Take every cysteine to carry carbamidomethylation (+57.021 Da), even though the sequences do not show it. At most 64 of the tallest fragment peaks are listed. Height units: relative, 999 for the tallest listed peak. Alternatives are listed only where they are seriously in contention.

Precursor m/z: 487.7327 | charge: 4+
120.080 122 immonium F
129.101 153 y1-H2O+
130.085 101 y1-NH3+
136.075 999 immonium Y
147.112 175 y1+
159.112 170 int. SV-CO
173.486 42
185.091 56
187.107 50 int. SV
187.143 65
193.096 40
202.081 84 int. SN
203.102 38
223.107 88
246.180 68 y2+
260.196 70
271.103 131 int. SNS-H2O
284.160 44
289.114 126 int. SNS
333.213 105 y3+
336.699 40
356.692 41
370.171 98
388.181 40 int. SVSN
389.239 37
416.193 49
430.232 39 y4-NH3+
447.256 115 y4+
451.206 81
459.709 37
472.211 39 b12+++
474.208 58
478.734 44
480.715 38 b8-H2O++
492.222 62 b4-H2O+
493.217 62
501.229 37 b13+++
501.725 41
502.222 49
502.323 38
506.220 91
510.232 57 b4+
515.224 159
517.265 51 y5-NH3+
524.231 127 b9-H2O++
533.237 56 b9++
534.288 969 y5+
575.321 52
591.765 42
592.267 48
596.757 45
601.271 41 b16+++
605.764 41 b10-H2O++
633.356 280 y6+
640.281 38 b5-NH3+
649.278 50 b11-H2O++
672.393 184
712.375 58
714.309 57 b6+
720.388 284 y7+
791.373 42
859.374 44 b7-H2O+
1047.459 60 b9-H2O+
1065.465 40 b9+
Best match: EDKHFGYTSYSVSNSVK
Confidence: 0.99
Calculated mass: 1946.9010 Da
Precursor mass error: +0.3 ppm
Intensity explained: 73%
Cleavages seen: 10 of 16
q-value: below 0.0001
Source protein: Cathepsin B (Ctsb, P10605)
Precursor neutral mass: 1946.902 Da
Stretches of unproven order: E1-H4, F5-G6, Y7-S9

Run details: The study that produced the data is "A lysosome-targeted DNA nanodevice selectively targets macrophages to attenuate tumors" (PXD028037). The analysed material came from Mus musculus. The protein sample was treated with trypsin for digestion. Spectra were acquired by HCD fragmentation; the instrument was Orbitrap Fusion Lumos.